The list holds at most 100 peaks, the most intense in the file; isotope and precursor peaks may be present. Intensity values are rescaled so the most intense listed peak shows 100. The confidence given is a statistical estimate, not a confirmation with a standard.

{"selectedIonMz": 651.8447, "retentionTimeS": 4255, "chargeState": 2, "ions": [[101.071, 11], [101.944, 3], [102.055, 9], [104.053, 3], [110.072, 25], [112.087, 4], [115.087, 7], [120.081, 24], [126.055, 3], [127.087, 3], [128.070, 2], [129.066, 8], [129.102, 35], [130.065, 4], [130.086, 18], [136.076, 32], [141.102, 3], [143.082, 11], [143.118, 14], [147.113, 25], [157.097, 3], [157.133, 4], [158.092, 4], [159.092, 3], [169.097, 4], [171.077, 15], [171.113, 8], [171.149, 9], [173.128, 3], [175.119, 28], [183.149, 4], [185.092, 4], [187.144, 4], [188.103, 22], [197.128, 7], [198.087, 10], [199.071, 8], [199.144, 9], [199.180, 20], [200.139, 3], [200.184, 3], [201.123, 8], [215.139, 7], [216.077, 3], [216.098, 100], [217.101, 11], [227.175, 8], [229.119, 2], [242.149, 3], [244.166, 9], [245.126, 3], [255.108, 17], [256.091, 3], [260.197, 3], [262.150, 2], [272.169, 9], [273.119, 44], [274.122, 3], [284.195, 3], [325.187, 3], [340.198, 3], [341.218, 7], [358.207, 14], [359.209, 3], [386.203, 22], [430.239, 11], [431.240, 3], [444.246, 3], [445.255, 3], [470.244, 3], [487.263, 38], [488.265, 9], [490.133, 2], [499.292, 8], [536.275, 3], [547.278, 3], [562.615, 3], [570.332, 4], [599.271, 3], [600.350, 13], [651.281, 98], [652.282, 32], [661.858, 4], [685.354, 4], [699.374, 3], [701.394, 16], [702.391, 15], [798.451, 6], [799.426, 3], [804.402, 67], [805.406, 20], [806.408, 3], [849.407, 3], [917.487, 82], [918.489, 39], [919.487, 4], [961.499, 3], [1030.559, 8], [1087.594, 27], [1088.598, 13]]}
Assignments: y(1) +K at 147.113, y(7) at 917.487, y(8) +L at 1030.559, b(2) +SQ at 216.098, b(3) +G at 273.119, b(4) +L at 386.203, y(1)-18 at 129.102, y(1)-17 at 130.086, b(2)-18 at 198.087, b(2)-17 at 199.071, b(3)-18 at 255.108, b(3)-17 at 256.091, a(2) at 188.103, a(3) at 245.126, a(4) at 358.207, imm. Q at 101.071, imm. E at 102.055, imm. R-17 at 112.087, b(2) isotope at 217.101, b(3) isotope at 274.122, a(4) isotope at 359.209, y(7) isotope at 918.489, y(7) 2nd isotope at 919.487
Proposed sequence: SQGLREEAERK [uncertain]; SQGLEREAERK [outside chance]
Observed mass: 1301.675 Da

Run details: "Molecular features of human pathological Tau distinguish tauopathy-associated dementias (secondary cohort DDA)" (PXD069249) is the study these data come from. Sample from Homo sapiens. Conditions of this sample: material: brain tissue, Brodmann area 39; extract: sarkosyl-insoluble fraction; clinical group: corticobasal degeneration. Enzymatic digestion was performed using trypsin. The fragmentation method was HCD, and the measurements were made on Q Exactive HF.